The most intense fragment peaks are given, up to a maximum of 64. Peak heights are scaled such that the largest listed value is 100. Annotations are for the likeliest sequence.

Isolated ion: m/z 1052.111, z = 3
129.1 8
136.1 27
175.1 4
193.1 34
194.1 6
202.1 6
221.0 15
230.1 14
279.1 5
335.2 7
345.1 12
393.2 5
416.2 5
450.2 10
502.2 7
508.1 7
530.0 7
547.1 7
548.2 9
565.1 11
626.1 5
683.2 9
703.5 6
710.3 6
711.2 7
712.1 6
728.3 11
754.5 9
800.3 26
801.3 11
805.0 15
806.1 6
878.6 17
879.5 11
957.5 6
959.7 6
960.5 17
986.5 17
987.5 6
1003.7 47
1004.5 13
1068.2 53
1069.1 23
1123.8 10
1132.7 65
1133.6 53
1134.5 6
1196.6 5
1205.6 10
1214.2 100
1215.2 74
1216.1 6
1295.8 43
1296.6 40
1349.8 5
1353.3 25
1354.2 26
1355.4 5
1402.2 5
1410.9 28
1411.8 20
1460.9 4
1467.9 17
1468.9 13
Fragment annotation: 175.1 = y1 +R, 416.2 = y4 +GPS, 703.5 = y7 +ESA, 800.3 = y8 +P, 986.5 = y10 +GE, 754.5 = y14(2+), 805.0 = y15(2+) +T, 878.6 = y16(2+) +F, 1068.2 = y19(2+) +ESY, 1132.7 = y20(2+) +E, 1214.2 = y21(2+) +Y, 1295.8 = y22(2+) +Y, 1353.3 = y23(2+) +D, 1410.9 = y24(2+) +D, 1467.9 = y25(2+) +N, 221.0 = b2 +GY, 335.2 = b3 +N, 450.2 = b4 +D, 565.1 = b5 +D, 728.3 = b6 +Y, 1123.8 = y20-18(2+), 547.1 = b5-18, 548.2 = b5-17, 710.3 = b6-18, 711.2 = b6-17, 193.1 = a2, 1003.7 = y18(2+) or b16(2+), 136.1 = immonium Y, 801.3 = y8+i, 987.5 = y10+i
Likeliest peptide: GYNDDYYEESYFTTRTYGEPESAGPSR (prob. 0.99)
Modified residues: none; Formula: C138H188N34O52; Calculated mass: 3153.3112 Da; Intensity explained: 59%; Bond coverage: 15 of 26; Protein's organism: Homo sapiens

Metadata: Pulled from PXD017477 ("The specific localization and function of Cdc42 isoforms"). The analysed material came from Homo sapiens. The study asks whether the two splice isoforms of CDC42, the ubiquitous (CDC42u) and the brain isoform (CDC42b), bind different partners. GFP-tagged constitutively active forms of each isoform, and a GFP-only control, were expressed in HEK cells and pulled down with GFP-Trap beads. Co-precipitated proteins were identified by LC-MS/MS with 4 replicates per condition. Sample conditions: strain: HEK; material: cell lysate; extract: GFP-Trap immunoprecipitation, on-bead trypsin/LysC digest; time: 2 days after transfection. Digestion of the proteins employed trypsin. MS instrument: Orbitrap Fusion | fragmentation: HCD. Fragment m/z values are accurate only to about 0.5.